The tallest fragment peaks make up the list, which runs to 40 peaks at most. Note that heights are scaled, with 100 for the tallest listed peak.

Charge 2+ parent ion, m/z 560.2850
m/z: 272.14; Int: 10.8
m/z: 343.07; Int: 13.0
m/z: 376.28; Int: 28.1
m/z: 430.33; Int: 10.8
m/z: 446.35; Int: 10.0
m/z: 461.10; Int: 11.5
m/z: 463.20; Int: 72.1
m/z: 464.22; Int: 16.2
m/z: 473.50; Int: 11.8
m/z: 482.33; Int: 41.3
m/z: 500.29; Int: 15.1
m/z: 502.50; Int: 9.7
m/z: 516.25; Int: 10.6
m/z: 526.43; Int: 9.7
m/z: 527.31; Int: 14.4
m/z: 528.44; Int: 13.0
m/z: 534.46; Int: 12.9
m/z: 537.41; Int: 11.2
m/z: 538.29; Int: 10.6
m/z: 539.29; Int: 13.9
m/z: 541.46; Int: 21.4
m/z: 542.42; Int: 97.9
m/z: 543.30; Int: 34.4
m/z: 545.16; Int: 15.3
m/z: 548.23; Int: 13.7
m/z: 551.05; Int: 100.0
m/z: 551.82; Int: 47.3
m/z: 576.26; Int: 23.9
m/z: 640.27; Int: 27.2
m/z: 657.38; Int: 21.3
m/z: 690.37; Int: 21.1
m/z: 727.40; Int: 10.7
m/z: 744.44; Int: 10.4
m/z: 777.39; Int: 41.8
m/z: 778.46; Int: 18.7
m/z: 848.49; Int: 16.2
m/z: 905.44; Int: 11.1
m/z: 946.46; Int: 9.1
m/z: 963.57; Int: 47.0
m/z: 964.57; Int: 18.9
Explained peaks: b3 at 272.14, b4 at 343.07, y3 at 376.28, b5 at 430.33, y4 at 463.20, y4 iso1 at 464.22, y9++ at 482.33, p-H2O++ at 551.05, y5 at 576.26, b7-NH3 at 640.27, b7 at 657.38, y6 at 690.37, b8-NH3 at 727.40, b8 at 744.44, y7 at 777.39, y7 iso1 at 778.46, y8 at 848.49, y9-NH3 at 946.46, y9 at 963.57, y9 iso1 at 964.57
Call: GVDASNLSTQK
Probability correct: 0.99
Modifications: none
Precursor mass error: -1.2 ppm
Intensity explained: 59%
Precursor neutral mass: 1118.555 Da
Order taken from the database: G1-V2, T9-K11

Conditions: Proteins were digested with trypsin. Acquisition: CID on LTQ Orbitrap Velos. MS2 resolution: low (0.5 m/z tolerance).